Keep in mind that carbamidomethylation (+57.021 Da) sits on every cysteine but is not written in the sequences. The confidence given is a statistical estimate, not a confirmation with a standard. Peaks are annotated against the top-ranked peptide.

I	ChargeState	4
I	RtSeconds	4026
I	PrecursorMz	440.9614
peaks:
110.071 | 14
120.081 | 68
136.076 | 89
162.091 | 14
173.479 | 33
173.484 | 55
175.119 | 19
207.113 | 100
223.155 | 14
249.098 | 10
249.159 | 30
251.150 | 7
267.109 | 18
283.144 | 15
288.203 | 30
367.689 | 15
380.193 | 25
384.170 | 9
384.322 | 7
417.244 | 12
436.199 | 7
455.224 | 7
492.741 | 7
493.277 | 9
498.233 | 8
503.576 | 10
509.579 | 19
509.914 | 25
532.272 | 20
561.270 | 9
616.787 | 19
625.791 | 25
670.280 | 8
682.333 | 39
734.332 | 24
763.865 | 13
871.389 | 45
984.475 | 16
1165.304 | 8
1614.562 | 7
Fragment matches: 175.12: y1 +R, 288.20: y2 +I, 417.24: y3 +E, 532.27: y4 +D, 734.33: y6 +SD, 871.39: y7 +H, 436.20: y7++, 984.48: y8 +I, 492.74: y8++, 561.27: y9++ +H, 625.79: y10++ +E, 682.33: y11++ +L, 455.22: y11+++, 763.87: y12++ +Y, 509.58: y12+++, 616.79: y10-H2O++, 207.11: a2, 223.16: internal HI-CO, 249.10: internal EH-H2O, 251.15: internal HI, 267.11: internal EH, 380.19: internal LEH, 493.28: internal LEHI, 110.07: imm(H), 120.08: imm(F), 136.08: imm(Y), 509.91: y12+++ isotope
Candidate sequences:
  SFYLEHIHSDDEIR | 99%
Molecular formula: C78H113N21O26 | Calculated monoisotopic mass: 1759.8166 Da | Precursor error: -0.0 ppm | Share of listed intensity explained: 76% | Bond coverage: 11 of 13 | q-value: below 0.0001 | Neutral mass: 1759.816 Da | Residues the ladder does not order: S1-F2, S9-D10

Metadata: Biological source: Chlamydomonas reinhardtii. Recorded for this sample: material: soluble secretome of mating gametes; extract: SDS-PAGE gel slice, tryptic digest. The protein sample was treated with trypsin for digestion. Tandem mass spectra were obtained on Orbitrap Fusion by means of HCD fragmentation.